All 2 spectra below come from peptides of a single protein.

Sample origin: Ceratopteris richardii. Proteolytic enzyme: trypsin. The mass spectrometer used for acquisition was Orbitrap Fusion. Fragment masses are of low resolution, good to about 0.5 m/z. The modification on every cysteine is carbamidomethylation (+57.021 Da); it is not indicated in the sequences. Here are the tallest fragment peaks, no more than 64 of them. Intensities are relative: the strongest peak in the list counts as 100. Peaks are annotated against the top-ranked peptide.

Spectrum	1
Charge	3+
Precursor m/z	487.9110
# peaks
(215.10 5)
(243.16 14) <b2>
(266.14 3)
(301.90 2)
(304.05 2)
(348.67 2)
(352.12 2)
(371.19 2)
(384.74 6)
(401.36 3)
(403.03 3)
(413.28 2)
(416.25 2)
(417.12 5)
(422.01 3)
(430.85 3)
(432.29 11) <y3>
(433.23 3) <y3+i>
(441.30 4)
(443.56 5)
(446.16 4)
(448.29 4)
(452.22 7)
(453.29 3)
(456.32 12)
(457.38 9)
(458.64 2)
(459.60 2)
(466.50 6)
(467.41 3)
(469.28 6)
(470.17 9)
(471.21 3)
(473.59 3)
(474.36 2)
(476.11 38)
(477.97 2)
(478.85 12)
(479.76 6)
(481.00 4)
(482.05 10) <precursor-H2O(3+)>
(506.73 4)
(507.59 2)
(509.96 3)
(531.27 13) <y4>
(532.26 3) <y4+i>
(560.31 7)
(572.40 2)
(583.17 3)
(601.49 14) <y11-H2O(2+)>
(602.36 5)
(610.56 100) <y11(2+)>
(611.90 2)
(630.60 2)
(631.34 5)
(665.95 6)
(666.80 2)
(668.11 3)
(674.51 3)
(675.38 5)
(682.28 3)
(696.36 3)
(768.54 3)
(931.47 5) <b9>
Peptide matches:
1. LETGDKDTAVQER - confident, 99%

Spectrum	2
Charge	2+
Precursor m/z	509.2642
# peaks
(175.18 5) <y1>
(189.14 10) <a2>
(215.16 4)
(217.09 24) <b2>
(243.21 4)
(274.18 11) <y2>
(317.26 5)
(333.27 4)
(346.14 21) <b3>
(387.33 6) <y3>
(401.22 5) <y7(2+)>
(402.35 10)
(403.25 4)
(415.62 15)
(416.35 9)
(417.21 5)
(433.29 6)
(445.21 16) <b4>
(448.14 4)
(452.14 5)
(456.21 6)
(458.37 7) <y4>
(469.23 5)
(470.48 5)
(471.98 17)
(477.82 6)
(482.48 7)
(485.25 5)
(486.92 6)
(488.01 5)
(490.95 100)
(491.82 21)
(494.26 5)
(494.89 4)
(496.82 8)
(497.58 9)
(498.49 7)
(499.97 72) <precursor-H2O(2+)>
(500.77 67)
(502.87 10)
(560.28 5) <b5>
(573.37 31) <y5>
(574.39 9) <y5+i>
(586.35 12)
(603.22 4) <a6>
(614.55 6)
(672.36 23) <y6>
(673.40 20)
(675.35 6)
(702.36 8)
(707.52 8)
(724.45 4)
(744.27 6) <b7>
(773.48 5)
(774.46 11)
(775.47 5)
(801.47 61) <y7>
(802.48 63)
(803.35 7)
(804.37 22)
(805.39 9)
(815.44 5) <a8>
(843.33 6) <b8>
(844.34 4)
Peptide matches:
1. SEEVDAIVR - confident, 99%

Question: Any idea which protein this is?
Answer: Uncharacterized protein (KP509_02G017700, A0A8T2V3P0).

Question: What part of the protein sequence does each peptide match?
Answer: SEEVDAIVR (158-166), LETGDKDTAVQER (238-250).

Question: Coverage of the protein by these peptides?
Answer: covered=22; length=1008 residues; coverage=2%